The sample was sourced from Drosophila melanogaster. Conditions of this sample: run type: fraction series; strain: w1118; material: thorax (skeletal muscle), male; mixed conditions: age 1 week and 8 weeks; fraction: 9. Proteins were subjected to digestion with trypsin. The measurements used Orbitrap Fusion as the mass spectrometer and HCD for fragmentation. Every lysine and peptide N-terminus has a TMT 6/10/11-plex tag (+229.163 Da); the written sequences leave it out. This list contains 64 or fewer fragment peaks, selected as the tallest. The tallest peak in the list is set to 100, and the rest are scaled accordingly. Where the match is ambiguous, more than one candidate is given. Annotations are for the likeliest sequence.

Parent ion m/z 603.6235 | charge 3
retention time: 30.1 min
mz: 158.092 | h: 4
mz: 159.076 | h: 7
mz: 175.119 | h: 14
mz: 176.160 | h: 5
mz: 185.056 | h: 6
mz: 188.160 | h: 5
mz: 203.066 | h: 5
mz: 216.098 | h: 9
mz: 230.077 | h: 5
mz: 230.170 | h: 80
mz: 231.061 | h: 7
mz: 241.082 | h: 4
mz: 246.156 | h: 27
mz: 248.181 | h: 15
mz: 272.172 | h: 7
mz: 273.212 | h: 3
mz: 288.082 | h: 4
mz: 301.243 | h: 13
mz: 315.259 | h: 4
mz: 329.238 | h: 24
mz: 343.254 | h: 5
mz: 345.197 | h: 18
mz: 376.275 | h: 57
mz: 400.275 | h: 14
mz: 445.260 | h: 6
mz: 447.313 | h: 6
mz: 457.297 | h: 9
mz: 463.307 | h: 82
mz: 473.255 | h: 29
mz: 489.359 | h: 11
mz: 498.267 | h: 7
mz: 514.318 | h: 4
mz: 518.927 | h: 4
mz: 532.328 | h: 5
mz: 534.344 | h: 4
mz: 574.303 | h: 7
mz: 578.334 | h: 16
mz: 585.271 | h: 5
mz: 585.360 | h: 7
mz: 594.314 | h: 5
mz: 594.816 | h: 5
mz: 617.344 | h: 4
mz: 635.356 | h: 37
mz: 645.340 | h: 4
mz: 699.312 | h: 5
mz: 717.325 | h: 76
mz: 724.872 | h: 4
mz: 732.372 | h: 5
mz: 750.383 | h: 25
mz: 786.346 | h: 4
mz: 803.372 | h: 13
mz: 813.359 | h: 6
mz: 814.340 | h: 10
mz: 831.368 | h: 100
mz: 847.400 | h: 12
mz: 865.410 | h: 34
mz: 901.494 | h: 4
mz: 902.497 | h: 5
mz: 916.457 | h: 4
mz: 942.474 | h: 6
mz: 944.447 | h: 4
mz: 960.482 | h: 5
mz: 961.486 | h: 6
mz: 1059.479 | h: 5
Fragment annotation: 376.275 is y1+ +K, 463.307 is y2+ +S, 578.334 is y3+ +D, 635.356 is y4+ +G, 750.383 is y5+ +D, 865.410 is y6+ +D, 345.197 is b1+ +D, 473.255 is b2+ +Q, 717.325 is b4+ +ED, 831.368 is b5+ +N, 944.447 is b6+ +I, 1059.479 is b7+ +D, 617.344 is y4-H2O+, 732.372 is y5-H2O+, 847.400 is y6-H2O+, 960.482 is y7-H2O+, 585.271 is b3-NH3+, 699.312 is b4-H2O+, 813.359 is b5-H2O+, 814.340 is b5-NH3+, 445.260 is a2+, 574.303 is a3+, 803.372 is a5+, 916.457 is a6+, 185.056 is int. DS-H2O, 203.066 is int. DS, 230.077 is int. DN, 231.061 is int. DD, 288.082 is int. DDG, 230.170 is intact tag, 961.486 is y7-H2O+ isotope
Top hit: DQEDNIDDGDSK
Confidence: almost certain, 99%
Alternatives: none in contention
Mods: only the fixed ones | Formula: C67[13C]8H119N17[15N]2O32 | Calculated mass: 1807.8478 Da | Explained intensity: 73% | Bond coverage: 10 of 11 | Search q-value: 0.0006 | Protein match: Golgi phosphoprotein 3 homolog sauron (sau, Q9VQ93) | Location: 41-52 | Precursor neutral mass: 1807.849 Da | Order not shown by the fragments: E3-D4